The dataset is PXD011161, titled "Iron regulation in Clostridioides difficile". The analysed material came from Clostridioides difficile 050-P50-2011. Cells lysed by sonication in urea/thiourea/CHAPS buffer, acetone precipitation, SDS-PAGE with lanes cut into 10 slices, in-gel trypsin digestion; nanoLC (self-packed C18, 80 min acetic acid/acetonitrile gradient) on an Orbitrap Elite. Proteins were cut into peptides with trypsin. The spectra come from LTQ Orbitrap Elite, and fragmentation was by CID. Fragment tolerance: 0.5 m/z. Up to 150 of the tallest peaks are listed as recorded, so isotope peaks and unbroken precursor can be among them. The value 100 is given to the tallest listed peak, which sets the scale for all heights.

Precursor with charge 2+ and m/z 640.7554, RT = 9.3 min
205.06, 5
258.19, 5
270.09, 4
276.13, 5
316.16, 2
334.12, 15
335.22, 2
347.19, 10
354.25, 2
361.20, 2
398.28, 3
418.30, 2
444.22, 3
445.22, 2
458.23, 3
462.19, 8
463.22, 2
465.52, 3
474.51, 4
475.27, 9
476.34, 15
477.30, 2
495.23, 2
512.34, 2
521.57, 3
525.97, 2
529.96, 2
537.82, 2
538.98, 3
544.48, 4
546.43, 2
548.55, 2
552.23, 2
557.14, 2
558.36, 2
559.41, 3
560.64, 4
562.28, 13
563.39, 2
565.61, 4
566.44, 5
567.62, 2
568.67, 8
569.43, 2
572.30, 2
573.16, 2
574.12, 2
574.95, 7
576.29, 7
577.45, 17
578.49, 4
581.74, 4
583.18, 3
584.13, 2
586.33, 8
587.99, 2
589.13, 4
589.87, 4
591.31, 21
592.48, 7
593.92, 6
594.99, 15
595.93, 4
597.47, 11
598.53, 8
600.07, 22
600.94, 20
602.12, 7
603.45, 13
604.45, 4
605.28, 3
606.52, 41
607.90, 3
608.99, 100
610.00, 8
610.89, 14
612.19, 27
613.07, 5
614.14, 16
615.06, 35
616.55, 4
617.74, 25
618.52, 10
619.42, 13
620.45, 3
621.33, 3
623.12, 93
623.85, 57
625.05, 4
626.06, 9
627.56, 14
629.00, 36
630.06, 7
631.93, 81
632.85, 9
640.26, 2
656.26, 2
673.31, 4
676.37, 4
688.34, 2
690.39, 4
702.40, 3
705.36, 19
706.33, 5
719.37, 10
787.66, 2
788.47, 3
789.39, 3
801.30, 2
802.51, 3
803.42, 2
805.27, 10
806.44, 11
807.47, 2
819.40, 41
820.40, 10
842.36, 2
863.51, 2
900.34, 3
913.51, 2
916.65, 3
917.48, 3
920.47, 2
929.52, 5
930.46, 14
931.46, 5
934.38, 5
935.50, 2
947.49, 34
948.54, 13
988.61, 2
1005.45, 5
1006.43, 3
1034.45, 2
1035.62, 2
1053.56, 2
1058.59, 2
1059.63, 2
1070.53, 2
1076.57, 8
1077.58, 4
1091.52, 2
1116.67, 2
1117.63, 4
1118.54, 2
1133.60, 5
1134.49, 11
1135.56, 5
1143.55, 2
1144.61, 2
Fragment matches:
- 205.06: b2
- 258.19: y2-H2O
- 276.13: y2
- 334.12: b3
- 347.19: y3
- 444.22: b4-H2O
- 458.23: y4-H2O
- 462.19: b4
- 463.22: b4 M+1
- 476.34: y4
- 477.30: y4 M+1
- 576.29: b5
- 591.31: y5
- 592.48: y5 M+1
- 631.93: p-H2O++
- 673.31: b6-NH3
- 688.34: y6-NH3
- 690.39: b6
- 705.36: y6
- 706.33: y6 M+1
- 805.27: b7
- 819.40: y7
- 820.40: y7 M+1
- 929.52: y8-H2O
- 930.46: y8-NH3
- 931.46: y8-NH3 M+1
- 934.38: b8
- 935.50: b8 M+1
- 947.49: y8
- 948.54: y8 M+1
- 1005.45: b9
- 1006.43: b9 M+1
- 1076.57: y9
- 1077.58: y9 M+1
- 1133.60: y10
- 1134.49: b10
- 1135.56: b10 M+1
Match: M[Oxidation]GEQNNDEAEK
Estimated probability: 0.99
Precursor error: -1.9 ppm
Explained intensity: 31%
Bond coverage: 10 of 10
Observed mass: 1279.496 Da
Stretches of unproven order: none